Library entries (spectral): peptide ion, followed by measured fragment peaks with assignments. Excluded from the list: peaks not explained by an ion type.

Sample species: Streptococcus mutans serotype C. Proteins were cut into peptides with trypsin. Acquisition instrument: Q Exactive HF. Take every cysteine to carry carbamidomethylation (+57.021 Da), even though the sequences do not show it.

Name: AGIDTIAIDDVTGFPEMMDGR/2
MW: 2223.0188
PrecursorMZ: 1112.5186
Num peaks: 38
157.133 21 internal IA-28
175.119 9 y1
185.128 16 internal IA
217.082 10 internal DT
229.117 5 internal ID
232.140 82 y2
242.149 11 b3
268.165 10 internal TIA-18
286.140 9 internal GID
286.176 9 internal TIA
312.155 13 internal IDT-18
330.168 9 internal IDT
347.167 12 y3
357.176 26 b4
387.186 5 internal GIDT
401.202 11 internal DTIA
440.212 33 b5-18
458.225 25 b5
478.208 5 y4
543.312 11 a6
553.299 17 b6-18
571.306 12 b6
609.244 25 y5
614.350 9 a7
624.338 20 b7-18
642.344 21 b7
818.321 5 y7-17
835.341 99 y7
982.404 15 y8
983.430 5 y18-17(2+)
1039.429 53 y9
1140.480 62 y10
1239.547 44 y11
1354.578 43 y12
1469.603 95 y13
1582.686 73 y14
1653.724 100 y15
1766.809 19 y16
How sure: 0.99